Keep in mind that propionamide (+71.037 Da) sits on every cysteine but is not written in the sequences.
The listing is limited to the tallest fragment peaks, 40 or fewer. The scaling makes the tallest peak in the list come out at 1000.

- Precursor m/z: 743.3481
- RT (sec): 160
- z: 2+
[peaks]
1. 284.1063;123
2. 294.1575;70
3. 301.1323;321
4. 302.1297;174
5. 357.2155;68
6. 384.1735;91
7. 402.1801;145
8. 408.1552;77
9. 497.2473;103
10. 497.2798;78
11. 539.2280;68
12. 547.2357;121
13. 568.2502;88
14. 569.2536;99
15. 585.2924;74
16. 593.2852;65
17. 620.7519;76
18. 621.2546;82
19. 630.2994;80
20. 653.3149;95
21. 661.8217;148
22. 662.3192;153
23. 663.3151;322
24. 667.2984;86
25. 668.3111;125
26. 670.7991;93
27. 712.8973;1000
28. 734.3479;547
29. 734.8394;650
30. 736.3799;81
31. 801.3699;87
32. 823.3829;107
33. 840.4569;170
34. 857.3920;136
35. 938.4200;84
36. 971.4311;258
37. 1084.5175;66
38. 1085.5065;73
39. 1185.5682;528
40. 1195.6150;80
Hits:
#1 YHTINGHNCEVK (near certain, 99%)
Modified residues: only the fixed ones; Elemental formula: C63H96N20O20S; Monoisotopic mass: 1484.6830 Da; Mass error: -0.9 ppm; Intensity explained: 61%; Bond coverage: 7 of 11; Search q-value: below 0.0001; Protein match: Heterogeneous nuclear ribonucleoprotein A3 (HNRNPA3, P51991); Location: 188-199; Protein's organism: Homo sapiens; Stretches of unproven order: G6-H7, N8-E10, V11-K12
Fragment ions: y(5) 663.32 | y(7) 857.39 | y(8) 971.43 | y(9) 1084.52 | y(10) 1185.57 | y(10)^2+ 593.29 | y(11)^2+ 661.82 | b(2) 301.13 | b(3) 402.18 | b(7) 823.38 | b(10)^2+ 620.75 | y(3)-18 357.22 | y(11)-17^2+ 653.31 | b(3)-18 384.17 | b(4)-18 497.25 | b(6)-18 668.31 | b(9)-18^2+ 547.24 | precursor-18^2+ 734.35 | precursor-17^2+ 734.84 | b(10)^2+ isotope 621.25 | y(11)^2+ isotope 662.32

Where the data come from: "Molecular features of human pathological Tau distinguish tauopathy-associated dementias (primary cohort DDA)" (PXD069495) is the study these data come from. The analysed material came from Homo sapiens. Recorded for this sample: material: cerebral cortex; clinical group: chronic traumatic encephalopathy; extract: sarkosyl-insoluble fraction. Proteins were cut into peptides with trypsin. Source instrument: timsTOF Pro.